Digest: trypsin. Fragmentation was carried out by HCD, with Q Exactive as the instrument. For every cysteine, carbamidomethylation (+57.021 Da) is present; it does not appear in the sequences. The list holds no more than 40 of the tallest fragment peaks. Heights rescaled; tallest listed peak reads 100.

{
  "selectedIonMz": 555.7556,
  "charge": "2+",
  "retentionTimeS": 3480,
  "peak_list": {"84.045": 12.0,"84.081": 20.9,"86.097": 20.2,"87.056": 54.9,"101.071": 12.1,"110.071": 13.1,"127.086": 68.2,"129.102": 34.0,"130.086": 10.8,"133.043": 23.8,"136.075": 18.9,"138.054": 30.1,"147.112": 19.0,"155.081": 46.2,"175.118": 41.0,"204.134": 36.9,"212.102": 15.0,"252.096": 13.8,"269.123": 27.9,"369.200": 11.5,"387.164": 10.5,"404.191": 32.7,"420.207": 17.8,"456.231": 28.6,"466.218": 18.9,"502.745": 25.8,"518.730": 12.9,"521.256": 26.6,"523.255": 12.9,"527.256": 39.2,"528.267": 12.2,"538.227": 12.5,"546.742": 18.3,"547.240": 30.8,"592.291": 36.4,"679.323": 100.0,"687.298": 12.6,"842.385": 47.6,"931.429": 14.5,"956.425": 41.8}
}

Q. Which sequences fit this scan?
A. GPNYSATSEGK
Confidence: confident

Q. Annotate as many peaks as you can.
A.
ion	m/z
y1 +K	147.112
y2 +G	204.134
y4 +SE	420.207
y5 +T	521.256
y6 +A	592.291
y7 +S	679.323
y8 +Y	842.385
y9 +N	956.425
b2 +GP	155.081
b3 +N	269.123
y1-18	129.102
y1-17	130.086
y10-17^2	518.730
b3-17	252.096
a2	127.086
precursor-17^2	547.240
internal PN	212.102
immonium E-18	84.045
immonium K-17	84.081
immonium N	87.056
immonium Y	136.075